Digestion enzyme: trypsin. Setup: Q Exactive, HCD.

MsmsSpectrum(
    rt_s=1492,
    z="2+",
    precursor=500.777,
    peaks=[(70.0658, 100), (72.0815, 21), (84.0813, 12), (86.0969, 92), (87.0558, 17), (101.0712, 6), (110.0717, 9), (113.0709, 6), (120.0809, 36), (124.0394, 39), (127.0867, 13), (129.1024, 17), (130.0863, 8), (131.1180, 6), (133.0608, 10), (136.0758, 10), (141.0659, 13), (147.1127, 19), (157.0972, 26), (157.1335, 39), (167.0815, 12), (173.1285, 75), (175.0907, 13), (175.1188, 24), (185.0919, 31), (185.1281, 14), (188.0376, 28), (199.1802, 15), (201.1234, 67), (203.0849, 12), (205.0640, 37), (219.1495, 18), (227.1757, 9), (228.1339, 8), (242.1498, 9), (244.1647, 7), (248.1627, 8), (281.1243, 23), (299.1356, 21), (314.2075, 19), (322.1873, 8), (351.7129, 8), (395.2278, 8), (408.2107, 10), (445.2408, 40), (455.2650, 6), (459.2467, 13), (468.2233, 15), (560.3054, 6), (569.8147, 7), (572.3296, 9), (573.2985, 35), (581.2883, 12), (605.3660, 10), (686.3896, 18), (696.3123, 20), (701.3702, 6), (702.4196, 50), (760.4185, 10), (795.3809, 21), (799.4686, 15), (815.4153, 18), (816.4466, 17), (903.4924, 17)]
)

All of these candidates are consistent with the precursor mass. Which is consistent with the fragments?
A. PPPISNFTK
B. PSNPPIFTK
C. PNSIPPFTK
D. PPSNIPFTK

B (PSNPPIFTK).

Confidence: 99%
Fragment ions: {"147.1127": "y1+", "248.1627": "y2+", "395.2278": "y3+", "605.3660": "y5+", "702.4196": "y6+", "351.7129": "y6++", "903.4924": "y8+", "185.0919": "b2+", "299.1356": "b3+", "129.1024": "y1-H2O+", "130.0863": "y1-NH3+", "167.0815": "b2-H2O+", "281.1243": "b3-H2O+", "157.0972": "a2+", "455.2650": "PPIF internal", "70.0658": "immonium P", "84.0813": "immonium K-NH3", "86.0969": "immonium L/I", "87.0558": "immonium N", "120.0809": "immonium F"}